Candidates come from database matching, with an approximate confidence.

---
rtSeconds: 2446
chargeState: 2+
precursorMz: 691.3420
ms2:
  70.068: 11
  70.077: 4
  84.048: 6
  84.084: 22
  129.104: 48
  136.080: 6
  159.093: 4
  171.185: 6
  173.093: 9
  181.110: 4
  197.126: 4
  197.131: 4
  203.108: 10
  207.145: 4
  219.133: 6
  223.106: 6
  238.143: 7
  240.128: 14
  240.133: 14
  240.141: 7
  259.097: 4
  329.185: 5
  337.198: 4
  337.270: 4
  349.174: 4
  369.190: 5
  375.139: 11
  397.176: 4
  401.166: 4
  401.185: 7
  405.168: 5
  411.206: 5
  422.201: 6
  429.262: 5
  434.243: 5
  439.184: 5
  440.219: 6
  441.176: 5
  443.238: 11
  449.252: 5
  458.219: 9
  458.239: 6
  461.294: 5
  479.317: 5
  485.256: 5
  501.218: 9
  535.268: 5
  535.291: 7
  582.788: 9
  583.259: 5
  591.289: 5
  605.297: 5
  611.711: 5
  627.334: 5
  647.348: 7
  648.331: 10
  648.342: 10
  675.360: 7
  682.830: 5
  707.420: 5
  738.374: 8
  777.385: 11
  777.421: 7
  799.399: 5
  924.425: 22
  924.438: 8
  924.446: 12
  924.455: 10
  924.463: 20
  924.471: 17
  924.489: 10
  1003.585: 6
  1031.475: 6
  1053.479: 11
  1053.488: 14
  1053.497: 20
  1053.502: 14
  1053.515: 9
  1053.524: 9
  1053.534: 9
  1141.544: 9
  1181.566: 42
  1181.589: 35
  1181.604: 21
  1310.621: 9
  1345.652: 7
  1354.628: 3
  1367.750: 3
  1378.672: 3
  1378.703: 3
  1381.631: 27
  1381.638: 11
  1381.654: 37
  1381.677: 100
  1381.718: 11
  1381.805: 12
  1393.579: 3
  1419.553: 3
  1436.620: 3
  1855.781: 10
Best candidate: AEKEFELRSSW, high, 90%
PTMs: none; Molecular formula: C62H92N16O20; Monoisotopic mass: 1380.6674 Da; Matched intensity: 24%; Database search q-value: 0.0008; Protein: Stromal interaction molecule 2 (STIM2, Q9P246); Location: 335-345; Protein's organism: Homo sapiens
Ion assignments: imm W at 159.093 | a2 at 173.093 | b3 at 329.185 | b4-H2O at 440.219 | b4 at 458.219 | y4 at 535.268 | y9-NH3++ at 582.788 | b5 at 605.297 | y5 at 648.342 | precursor-NH3++ at 682.830 | y6 at 777.385 | y7 at 924.455 | y8 at 1053.502 | y9 at 1181.589 | y10 at 1310.621 | precursor at 1381.677

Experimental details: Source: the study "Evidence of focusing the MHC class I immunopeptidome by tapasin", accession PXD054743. Sample organism: Homo sapiens. Sample details: strain: LCL 721.220; material: B-lymphoblast cell line; genotype: HLA-B*44:02 with tapasin; extract: MHC class I immunoaffinity purified peptides, acid eluted; fraction: 8. Proteolytic digestion was not part of the sample preparation. The experiment used TripleTOF 5600 as its mass spectrometer.